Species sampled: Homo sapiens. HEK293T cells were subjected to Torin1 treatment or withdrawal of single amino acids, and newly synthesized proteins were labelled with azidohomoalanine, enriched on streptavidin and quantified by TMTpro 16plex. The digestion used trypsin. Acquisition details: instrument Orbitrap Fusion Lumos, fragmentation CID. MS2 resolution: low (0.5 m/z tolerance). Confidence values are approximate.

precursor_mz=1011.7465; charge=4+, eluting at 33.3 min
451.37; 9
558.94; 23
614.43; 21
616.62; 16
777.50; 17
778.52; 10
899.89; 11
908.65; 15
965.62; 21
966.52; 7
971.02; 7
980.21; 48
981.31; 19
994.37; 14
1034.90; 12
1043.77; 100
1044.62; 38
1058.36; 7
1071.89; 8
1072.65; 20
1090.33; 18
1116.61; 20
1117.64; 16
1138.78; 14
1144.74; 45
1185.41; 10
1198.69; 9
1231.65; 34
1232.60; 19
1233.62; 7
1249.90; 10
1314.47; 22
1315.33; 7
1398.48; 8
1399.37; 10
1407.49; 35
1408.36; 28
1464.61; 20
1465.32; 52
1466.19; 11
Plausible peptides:
- [TMTpro]-QLSQATAAATNHTTDNGVGPEEESVDPNQYYK[TMTpro] (0.90)
Modifications: a TMTpro tag on the N-terminus and a TMTpro tag on K32; Chemical formula: C160[13C]14H269N43[15N]4O63; Error: -1.8 ppm; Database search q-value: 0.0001; Measured neutral mass: 4042.957 Da; Residues the ladder does not order: Q1-T10, N11-D15, G19-E21, S24-V25, P27-Q29
Peaks accounted for:
- b18++, 1043.77
- y14++, 980.21
- b25++, 1407.49
- y7, 1231.65
- y6++, 558.94
- b23++, 1314.47
- b16++, 965.62
- y2, 614.43
- b26++, 1464.61
- y6, 1116.61
- y7 M+1, 1232.60
- y3, 777.50
- y6 M+1, 1117.64
- y7++, 616.62
- b15++, 908.65
- b17++, 994.37
- y3 M+1, 778.52
- b22++, 1249.90
- y22++, 1399.37
- b21++, 1185.41
- y1, 451.37
- b25-H2O++, 1398.48
- y16++, 1058.36
- y14-H2O++, 971.02